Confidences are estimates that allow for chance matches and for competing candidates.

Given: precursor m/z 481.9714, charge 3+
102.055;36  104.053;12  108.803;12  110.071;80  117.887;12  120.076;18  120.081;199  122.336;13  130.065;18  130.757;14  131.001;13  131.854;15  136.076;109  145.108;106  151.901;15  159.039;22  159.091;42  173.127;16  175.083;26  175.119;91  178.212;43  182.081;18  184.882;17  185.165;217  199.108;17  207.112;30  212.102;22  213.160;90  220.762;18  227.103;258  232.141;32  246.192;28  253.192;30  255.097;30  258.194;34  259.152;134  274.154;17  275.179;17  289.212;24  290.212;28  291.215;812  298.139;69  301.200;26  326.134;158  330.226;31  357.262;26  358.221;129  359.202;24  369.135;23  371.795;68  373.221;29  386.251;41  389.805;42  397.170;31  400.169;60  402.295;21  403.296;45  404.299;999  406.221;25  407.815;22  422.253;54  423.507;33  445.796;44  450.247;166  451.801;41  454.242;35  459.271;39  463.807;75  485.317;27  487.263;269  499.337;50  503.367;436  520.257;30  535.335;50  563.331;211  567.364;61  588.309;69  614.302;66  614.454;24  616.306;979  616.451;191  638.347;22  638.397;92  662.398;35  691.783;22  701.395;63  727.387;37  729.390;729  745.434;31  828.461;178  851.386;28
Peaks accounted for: {"imm E": 102.055, "cleaved tag": 145.108, "internal-LV-CO": 185.165, "internal-LV": 213.160, "b1": 259.152, "y1": 291.215, "a2": 330.226, "b2": 358.221, "y2": 404.299, "a3": 459.271, "b3": 487.263, "y3": 503.367, "y8-NH3++": 535.335, "a4": 588.309, "b4": 616.306, "y4": 616.451, "a5": 701.395, "b5": 729.390, "b6": 828.461}
Leading candidate: [+144.1021]-NVEELVIVLK[+144.1021]
Certainty: very high, 99%
Formula: C61[13C]6H118N14[15N]2O18
Calculated monoisotopic mass: 1442.8952 Da
Share of listed intensity explained: 63%
Cleavages seen: 9 of 9
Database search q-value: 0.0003
Protein match: Coatomer subunit beta (Copb1, Q9JIF7)
Location: 352-361
Measured neutral mass: 1442.892 Da
Order not shown by the fragments: none

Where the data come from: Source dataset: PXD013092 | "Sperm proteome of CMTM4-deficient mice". Sample origin: Mus musculus. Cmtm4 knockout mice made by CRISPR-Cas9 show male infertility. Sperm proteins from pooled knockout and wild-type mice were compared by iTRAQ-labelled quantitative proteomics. The sample: material: sperm; itraq mix: Cmtm4 knockout and wild type. Digestion protease: trypsin. Tandem mass spectra were obtained on Q Exactive.